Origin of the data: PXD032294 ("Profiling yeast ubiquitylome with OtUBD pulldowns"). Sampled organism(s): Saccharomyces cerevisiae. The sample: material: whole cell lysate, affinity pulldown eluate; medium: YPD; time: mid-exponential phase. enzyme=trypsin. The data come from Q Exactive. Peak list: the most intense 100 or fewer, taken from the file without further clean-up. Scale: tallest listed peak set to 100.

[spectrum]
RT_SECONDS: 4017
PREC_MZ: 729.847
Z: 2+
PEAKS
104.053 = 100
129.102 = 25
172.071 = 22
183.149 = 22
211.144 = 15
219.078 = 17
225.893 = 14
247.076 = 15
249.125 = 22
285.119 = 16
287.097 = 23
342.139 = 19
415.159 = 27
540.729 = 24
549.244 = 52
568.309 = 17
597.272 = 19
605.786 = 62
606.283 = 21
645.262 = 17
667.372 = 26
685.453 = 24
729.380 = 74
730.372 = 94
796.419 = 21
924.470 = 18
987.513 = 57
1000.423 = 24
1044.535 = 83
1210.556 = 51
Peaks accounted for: 249.125 y_2, 211.144 b_2, 568.309 b_5, 667.372 b_6, 796.419 b_7, 924.470 b_8, 1210.556 b_11, 605.786 b_11^2, 645.262 y_6-H2O, 597.272 b_11-NH3^2, 183.149 a_2, 172.071 GN internal, 287.097 GND internal, 104.053 imm(M), 606.283 b_11^2+i
Possible identities:
- LPNKDVEQGNDMV 0.99
Modifications: none
Elemental formula: C60H99N17O23S
Monoisotopic mass: 1457.6820 Da
Explained intensity: 45%
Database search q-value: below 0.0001
Organism: Saccharomyces cerevisiae
Measured neutral mass: 1457.679 Da
Stretches of unproven order: L1-P2, N3-D5, G9-D11, M12-V13